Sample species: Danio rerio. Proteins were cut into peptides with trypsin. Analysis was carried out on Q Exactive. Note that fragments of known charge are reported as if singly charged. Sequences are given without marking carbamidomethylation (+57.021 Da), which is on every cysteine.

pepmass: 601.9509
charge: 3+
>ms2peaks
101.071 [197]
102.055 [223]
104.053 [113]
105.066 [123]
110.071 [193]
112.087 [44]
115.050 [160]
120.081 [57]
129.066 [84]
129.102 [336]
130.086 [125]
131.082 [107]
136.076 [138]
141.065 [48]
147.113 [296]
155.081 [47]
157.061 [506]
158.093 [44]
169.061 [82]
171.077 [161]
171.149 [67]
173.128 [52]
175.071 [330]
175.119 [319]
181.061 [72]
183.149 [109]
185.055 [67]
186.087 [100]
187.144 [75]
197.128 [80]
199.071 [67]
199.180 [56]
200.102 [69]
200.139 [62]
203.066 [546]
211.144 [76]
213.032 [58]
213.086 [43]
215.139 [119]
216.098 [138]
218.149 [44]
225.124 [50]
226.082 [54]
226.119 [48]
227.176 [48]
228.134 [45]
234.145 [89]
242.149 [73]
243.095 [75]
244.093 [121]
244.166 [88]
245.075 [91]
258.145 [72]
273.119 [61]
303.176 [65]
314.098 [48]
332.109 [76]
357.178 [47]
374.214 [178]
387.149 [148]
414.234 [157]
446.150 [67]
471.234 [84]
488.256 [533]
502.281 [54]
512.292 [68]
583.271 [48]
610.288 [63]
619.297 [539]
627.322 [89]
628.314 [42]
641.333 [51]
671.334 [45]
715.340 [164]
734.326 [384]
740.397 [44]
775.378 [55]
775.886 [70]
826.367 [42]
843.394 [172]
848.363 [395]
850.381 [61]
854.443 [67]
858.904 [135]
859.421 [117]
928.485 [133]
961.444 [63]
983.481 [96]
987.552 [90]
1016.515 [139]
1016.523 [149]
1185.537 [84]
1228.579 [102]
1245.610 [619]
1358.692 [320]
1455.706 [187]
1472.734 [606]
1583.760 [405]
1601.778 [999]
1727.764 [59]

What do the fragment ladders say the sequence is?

Precursor at m/z 601.9509 and 3+, hence neutral mass 1802.831 Da.

Start at 19.018 (water plus a proton) and follow the y series from the C-terminus:
y1 175.119: +156.101 = R
y2 303.176: +128.057 = Q
y3 374.214: +71.038 = A
y4 488.256: +114.042 = N
y5 619.297: +131.041 = M
y6 734.326: +115.029 = D
y7 848.363: +114.037 = N
y8 961.444: +113.081 = L/I
y10 1245.610: +284.166 = a gap that could be Q + R
y11 1358.692: +113.082 = L/I
y12 1472.734: +114.042 = N
y13 1601.778: +129.044 = E
What is left from the last y ion to MH+: 202.06 = a gap that could be A + M, or D + S

b ions read from the N-terminal end; the starting point is a proton (1.007):
b2 203.066: +202.059 = a gap that could be A + M, or D + S
b3 332.109: +129.043 = E
b4 446.150: +114.041 = N
b6 715.340: +269.190 = a gap that could be L/I + R
b7 843.394: +128.054 = Q
b? 1185.537: +342.143 = a gap (residues unknown)

Given the precursor mass, the b ion at 715.340 and the y ion at 1245.610 break bonds that are 156.10 apart: R

So far the sequence reads {202.059}ENLRQLNDMNAQR, with masses in place of the unread parts. L is written for L/I.

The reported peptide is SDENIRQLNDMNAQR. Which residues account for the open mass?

202.059: SD, 202.059 by calculation
The peptide's calculated mass is 1802.833 Da.

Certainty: confident
Fragment ions: 1601.778 -> y13, 1245.610 -> y10, 1472.734 -> y12, 203.066 -> b2, 619.297 -> y5, 488.256 -> y4, 1583.760 -> y13-18, 848.363 -> y7, 734.326 -> y6, 175.071 -> a2, 1358.692 -> y11, 175.119 -> y1, 102.055 -> imm(E), 101.071 -> imm(Q), 1455.706 -> y12-17, 374.214 -> y3, 843.394 -> b7, 715.340 -> b6, 216.098 -> EN-28 internal, 858.904 -> y14^2, 244.093 -> EN internal, 104.053 -> imm(M), 1228.579 -> y10-17, 186.087 -> NA internal, 245.075 -> DE internal, 471.234 -> y4-17, 1185.537 -> b10, 332.109 -> b3, 242.149 -> QL internal, 200.102 -> AQ internal, 512.292 -> NIRQ internal, 446.150 -> b4, 185.055 -> b2-18, 303.176 -> y2, 961.444 -> y8, 200.139 -> NI-28 internal, 226.082 -> EN-18 internal, 314.098 -> b3-18, 357.178 -> ENI internal, 671.334 -> y11-17^2, 228.134 -> NI internal, 112.087 -> imm(R-17), 158.093 -> y1-17, 826.367 -> b7-17